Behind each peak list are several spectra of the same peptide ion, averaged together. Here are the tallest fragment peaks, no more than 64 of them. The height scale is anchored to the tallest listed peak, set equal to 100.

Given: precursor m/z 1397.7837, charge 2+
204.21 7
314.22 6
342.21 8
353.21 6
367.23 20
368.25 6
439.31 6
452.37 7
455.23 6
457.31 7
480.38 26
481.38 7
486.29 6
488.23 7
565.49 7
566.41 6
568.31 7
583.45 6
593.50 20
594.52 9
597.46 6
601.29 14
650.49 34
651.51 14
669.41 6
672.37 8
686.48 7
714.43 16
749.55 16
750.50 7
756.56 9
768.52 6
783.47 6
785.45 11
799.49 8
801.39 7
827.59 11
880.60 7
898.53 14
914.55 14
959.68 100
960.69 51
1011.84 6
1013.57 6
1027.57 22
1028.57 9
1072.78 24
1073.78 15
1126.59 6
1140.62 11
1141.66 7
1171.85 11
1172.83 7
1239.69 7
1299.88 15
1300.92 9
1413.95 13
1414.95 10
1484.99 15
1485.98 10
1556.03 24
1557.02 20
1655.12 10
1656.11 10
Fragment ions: y2 +GK at 204.21; y3 +Y at 367.23; y4 +L at 480.38; y5 +L at 593.50; y6 +G at 650.49; y7 +V at 749.55; y9 +PL at 959.68; y10 +I at 1072.78; y11 +V at 1171.85; y13 +GA at 1299.88; y14 +N at 1413.95; y15 +A at 1484.99; y16 +A at 1556.03; y17 +V at 1655.12; b3 +LLD at 342.21; b4 +D at 457.31; b6 +EQ at 714.43; b7 +L at 827.59; b8 +A at 898.53; b9 +E at 1027.57; b10 +L at 1140.62; b11 +V at 1239.69; b4-H2O at 439.31; b5-H2O at 568.31; b8-H2O at 880.60; a3 at 314.22; a6 at 686.48; a7 at 799.49; y3 isotope at 368.25; y4 isotope at 481.38; y5 isotope at 594.52; y6 isotope at 651.51; y7 isotope at 750.50; y9 isotope at 960.69; b9 isotope at 1028.57; y10 isotope at 1073.78; b10 isotope at 1141.66; y11 isotope at 1172.83; y13 isotope at 1300.92; y14 isotope at 1414.95; y15 isotope at 1485.98; y16 isotope at 1557.02; y17 isotope at 1656.11
Ranked matches:
  LLDDEQLAELVAANGAVIPLVGLLYGK - high, 99%
Modifications: none | Intensity explained: 81%

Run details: The sample originates from Zea mays. Ions fragmented via HCD. Fragment m/z values are accurate only to about 0.5.